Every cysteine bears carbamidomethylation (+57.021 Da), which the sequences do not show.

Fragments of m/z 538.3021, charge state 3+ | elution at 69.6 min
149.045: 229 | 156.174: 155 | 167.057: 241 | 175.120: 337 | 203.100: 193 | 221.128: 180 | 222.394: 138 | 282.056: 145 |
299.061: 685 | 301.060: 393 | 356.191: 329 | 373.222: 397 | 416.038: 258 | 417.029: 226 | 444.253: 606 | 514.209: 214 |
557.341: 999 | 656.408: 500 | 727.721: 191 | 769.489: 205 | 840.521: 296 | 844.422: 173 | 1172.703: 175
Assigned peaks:
557.341: y5
444.253: y4
656.408: y6
373.222: y3
175.120: y1
356.191: y3-NH3
840.521: y8
514.209: b5-H2O
769.489: y7
203.100: a2
ID: TEEATIQALVIAPTR, 0.99
Modified residues: none | Formula: C70H121N19O24 | Mass error: +0.8 ppm | Share of listed intensity explained: 56% | Bonds covered: 7 of 14 | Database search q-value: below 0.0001 | Protein's organism: Streptococcus pneumoniae

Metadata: The sample material stems from Streptococcus pneumoniae TIGR4. Sample details: strain: TIGR4; material: purified 70S ribosome; genotype: wild type; extract: in-gel trypsin digest, three gel slices. Cleaved with trypsin. Mass spectrometer used: Q Exactive HF.